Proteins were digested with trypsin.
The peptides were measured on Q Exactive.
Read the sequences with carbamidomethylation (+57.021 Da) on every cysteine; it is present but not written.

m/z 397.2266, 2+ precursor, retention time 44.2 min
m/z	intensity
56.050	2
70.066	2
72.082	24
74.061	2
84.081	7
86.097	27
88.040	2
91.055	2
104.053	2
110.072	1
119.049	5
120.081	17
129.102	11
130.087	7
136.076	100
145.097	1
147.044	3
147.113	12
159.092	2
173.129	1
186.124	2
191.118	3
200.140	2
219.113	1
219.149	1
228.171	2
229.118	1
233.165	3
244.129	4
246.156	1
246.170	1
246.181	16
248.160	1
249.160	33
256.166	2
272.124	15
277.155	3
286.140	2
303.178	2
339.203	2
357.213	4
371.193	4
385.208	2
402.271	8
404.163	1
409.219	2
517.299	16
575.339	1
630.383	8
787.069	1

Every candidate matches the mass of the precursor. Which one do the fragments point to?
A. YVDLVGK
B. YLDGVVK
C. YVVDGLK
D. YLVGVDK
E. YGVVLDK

Candidate B.

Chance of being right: 0.99
Ion assignments: 72.08 (imm V); 84.08 (imm K-NH3); 86.10 (imm L/I); 88.04 (imm D); 129.10 (y1-H2O); 130.09 (y1-NH3); 136.08 (imm Y); 147.11 (y1); 228.17 (y2-H2O); 229.12 (internal LD); 246.18 (y2); 249.16 (a2); 256.17 (internal GVV); 272.12 (internal DGV); 277.16 (b2); 286.14 (internal LDG); 371.19 (internal DGVV); 385.21 (internal LDGV); 402.27 (y4); 517.30 (y5); 630.38 (y6)